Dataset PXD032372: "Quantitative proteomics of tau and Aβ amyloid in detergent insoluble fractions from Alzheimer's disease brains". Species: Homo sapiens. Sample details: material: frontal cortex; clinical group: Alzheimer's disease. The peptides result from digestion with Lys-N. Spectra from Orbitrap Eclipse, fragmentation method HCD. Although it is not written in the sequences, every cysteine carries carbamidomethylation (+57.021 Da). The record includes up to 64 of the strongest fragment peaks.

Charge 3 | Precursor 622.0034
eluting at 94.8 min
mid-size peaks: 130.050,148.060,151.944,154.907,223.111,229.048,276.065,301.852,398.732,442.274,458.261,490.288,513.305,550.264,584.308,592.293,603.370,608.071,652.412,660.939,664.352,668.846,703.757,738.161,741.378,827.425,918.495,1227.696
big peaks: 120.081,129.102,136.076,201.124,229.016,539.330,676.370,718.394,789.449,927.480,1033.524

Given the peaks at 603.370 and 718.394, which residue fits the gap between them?
For a gap of 115.024, the match is aspartate (D), with residue mass 115.027.

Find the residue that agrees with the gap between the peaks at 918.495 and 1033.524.
Between the peaks lies a gap of 115.029, matching aspartate (D), for which the residue mass is 115.027.

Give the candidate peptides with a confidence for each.
KAALEYLEDIDLKTLE
How sure: 0.99

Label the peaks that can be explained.
  130.050 y1-H2O
  136.076 imm. Y
  148.060 y1
  458.261 int DLKT
  490.288 y4
  513.305 b5
  603.370 y5
  676.370 b6
  718.394 y6
  789.449 b7
  918.495 b8
  1033.524 b9

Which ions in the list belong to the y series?
y1, y4, y5 and y6.

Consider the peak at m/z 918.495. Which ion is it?
m/z: 918.495 | Ion: b8 | Description: the first 8 residues (KAALEYLE), charge 1+

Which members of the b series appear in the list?
b5, b6, b7, b8 and b9.